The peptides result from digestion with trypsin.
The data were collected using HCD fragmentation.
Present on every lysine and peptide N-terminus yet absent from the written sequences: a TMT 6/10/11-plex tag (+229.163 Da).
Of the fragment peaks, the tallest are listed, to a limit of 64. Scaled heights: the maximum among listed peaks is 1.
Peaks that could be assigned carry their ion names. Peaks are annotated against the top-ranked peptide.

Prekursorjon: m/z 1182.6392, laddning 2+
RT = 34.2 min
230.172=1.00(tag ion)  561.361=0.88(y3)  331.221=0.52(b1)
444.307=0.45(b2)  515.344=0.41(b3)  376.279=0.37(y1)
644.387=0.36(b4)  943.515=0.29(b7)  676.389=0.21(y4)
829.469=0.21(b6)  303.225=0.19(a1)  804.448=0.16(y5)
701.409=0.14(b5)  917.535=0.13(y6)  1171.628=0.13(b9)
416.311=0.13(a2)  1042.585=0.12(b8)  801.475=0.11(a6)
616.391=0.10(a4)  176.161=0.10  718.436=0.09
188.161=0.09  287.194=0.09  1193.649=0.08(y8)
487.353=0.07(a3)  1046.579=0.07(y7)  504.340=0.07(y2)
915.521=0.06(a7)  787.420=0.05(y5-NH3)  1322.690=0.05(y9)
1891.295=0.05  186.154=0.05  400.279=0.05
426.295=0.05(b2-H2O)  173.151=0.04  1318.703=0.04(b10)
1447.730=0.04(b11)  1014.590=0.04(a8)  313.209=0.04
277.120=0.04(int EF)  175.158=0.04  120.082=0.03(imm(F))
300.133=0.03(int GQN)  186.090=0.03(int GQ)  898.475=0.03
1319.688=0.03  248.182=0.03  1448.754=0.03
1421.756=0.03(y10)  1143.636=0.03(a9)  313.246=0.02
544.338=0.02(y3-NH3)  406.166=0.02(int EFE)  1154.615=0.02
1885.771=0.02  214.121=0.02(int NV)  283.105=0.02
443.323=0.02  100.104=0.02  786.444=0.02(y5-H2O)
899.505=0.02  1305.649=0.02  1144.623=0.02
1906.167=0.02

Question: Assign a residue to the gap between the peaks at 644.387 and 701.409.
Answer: Here the gap is 57.022, a match for glycine (G) with its residue mass of 57.021.

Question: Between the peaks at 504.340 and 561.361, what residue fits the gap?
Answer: The residue mass of glycine (G) is 57.021, which matches the gap of 57.021.

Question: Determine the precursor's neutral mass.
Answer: It comes to 2363.264 Da, via (m/z − 1.00728) × 2.

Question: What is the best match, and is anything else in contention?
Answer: TLAEGQNVEFEIQDGQK
Conf.: 99%